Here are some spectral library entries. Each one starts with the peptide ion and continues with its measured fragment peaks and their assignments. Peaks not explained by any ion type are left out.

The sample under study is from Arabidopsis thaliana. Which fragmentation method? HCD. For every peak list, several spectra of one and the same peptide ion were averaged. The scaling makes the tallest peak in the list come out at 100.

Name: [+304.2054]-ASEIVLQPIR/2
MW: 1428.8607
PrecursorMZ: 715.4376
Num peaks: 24
158.09 18 y1-NH3
175.12 100 y1
183.15 26 internal PI-CO
211.14 15 internal PI
213.16 10 internal IV
242.15 16 internal LQ
271.18 21 y2-NH3
288.20 11 y2
305.21 11 whole tag
330.17 18 internal SEI
368.23 44 y3-NH3
376.25 31 b1
385.25 28 y3
496.29 9 y4-NH3
564.33 8 a3
592.32 37 b3
626.40 11 y5
677.41 8 a4
705.40 27 b4
725.47 17 y6
804.47 22 b5
838.56 17 y7
1054.62 18 y9
1055.64 10 y9 13C
Match confidence: confident, 99%

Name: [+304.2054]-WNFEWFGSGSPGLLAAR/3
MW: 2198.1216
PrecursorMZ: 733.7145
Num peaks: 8
159.09 100 Imm-W
175.12 22 y1
317.20 13 y3
491.29 15 b1
605.34 35 b2
697.43 24 y7
752.40 18 b3
881.44 37 b4
Match confidence: confident, 99%

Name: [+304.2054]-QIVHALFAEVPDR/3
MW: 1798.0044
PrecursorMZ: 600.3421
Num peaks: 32
110.07 100 Imm-H
158.09 3 y1-NH3
175.12 31 y1
181.11 5 internal HA-CO
185.09 4 internal PD-CO
191.12 4 internal FA-CO
201.09 4 internal AE
209.10 9 internal HA
213.09 5 internal PD
219.11 7 internal FA
233.16 3 internal LF-CO
261.16 3 internal LF
273.12 5 y2-NH3
305.21 6 whole tag
332.19 5 internal ALF
348.15 7 internal FAE
370.17 21 y3-NH3
387.20 11 y3
391.74 22 b4^2+
405.27 4 a1
427.26 8 b5^2+
433.27 61 b1
486.27 14 y4
518.36 8 a2
546.35 42 b2
615.31 3 y5
617.42 5 a3
645.42 41 b3
686.35 7 y6
833.41 11 y7
946.50 8 y8
1017.53 7 y9
Match confidence: confident, 99%

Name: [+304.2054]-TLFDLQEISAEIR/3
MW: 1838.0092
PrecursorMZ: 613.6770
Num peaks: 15
101.07 19 Imm-Q
158.09 22 y1-NH3
175.12 69 y1
201.12 25 internal IS
263.10 17 internal FD
271.18 26 y2-NH3
288.12 22 internal SAE
288.20 76 y2
406.26 48 b1
501.33 20 b2-H2O
519.34 45 b2
575.31 51 y5
688.39 42 y6
781.43 100 b4
817.44 30 y7
Match confidence: confident, 99%